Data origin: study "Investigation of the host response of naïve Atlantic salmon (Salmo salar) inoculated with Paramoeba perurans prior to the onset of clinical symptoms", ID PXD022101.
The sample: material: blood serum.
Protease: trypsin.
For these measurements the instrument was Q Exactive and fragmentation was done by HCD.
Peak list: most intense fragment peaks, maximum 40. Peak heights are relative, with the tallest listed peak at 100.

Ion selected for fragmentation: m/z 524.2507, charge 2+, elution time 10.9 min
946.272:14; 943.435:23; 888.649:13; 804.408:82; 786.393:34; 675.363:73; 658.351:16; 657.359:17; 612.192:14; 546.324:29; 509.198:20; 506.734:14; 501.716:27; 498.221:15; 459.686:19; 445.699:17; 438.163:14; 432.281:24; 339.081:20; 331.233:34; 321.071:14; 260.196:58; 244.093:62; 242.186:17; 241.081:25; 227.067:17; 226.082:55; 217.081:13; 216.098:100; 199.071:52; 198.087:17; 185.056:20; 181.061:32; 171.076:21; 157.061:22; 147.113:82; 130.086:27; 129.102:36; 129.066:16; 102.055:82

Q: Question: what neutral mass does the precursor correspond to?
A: 1046.487 Da, from (m/z − 1.00728) × 2.

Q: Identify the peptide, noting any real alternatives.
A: NEEENTALK
Conf.: very high, 99%
Runners-up: none

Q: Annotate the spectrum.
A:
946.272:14 none; 943.435:23 none; 888.649:13 none; 804.408:82 y7; 786.393:34 y7-H2O; 675.363:73 y6; 658.351:16 none; 657.359:17 y6-H2O; 612.192:14 none; 546.324:29 y5; 509.198:20 none; 506.734:14 none; 501.716:27 none; 498.221:15 none; 459.686:19 none; 445.699:17 none; 438.163:14 none; 432.281:24 y4; 339.081:20 none; 331.233:34 y3; 321.071:14 none; 260.196:58 y2; 244.093:62 b2; 242.186:17 y2-H2O; 241.081:25 none; 227.067:17 b2-NH3; 226.082:55 b2-H2O; 217.081:13 none; 216.098:100 a2; 199.071:52 none; 198.087:17 none; 185.056:20 none; 181.061:32 none; 171.076:21 none; 157.061:22 none; 147.113:82 y1; 130.086:27 y1-NH3; 129.102:36 y1-H2O; 129.066:16 none; 102.055:82 imm(E)

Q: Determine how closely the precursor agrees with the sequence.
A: -1.1 ppm, based on a calculated m/z of 524.2513.

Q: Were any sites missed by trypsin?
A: Zero missed sites.